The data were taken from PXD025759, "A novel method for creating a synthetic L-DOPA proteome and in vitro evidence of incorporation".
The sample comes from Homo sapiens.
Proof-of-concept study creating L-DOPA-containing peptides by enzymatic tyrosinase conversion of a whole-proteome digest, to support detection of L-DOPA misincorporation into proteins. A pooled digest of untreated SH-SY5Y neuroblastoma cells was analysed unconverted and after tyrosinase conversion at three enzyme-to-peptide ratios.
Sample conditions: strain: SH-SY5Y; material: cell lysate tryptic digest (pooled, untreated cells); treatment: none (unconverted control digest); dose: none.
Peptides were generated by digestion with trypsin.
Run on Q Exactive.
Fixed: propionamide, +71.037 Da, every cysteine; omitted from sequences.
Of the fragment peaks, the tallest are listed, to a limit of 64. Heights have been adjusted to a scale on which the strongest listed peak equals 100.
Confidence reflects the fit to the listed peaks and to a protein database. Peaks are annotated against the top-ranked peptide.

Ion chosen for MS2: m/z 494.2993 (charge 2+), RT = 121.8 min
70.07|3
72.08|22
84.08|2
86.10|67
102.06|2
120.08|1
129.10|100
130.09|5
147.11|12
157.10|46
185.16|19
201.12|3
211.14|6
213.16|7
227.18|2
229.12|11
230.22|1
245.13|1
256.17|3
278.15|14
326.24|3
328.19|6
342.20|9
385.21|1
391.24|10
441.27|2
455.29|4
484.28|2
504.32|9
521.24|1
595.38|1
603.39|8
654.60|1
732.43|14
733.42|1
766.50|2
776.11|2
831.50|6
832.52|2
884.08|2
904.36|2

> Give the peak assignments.
147.11 (y1), 278.15 (y2), 391.24 (y3), 504.32 (y4), 603.39 (y5), 732.43 (y6), 831.50 (y7), 157.10 (b1), 256.17 (b2), 385.21 (b3), 484.28 (b4), 130.09 (y1-NH3), 129.10 (a1), 185.16 (internal VL-CO), 201.12 (internal VE-CO), 213.16 (internal VL), 227.18 (internal LL), 229.12 (internal VE), 245.13 (internal LM), 326.24 (internal VLL), 328.19 (internal VEV), 342.20 (internal EVL), 441.27 (internal VEVL), 455.29 (internal EVLL), 72.08 (immonium V), 84.08 (immonium K-NH3), 86.10 (immonium L/I), 102.06 (immonium E)

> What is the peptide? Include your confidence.
[Carbamyl]-IVEVLLMK (highly likely)

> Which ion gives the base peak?
At m/z 129.10 the ion is a1, which denotes the first residue (I), charge 1+, minus CO.

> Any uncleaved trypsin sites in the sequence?
No, none.

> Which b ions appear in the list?
b1, b2, b3 and b4.

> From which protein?
RNA-binding motif protein, X chromosome (RBMX, P38159), residues 34 to 41 (not unique: other genes encoding it, 1).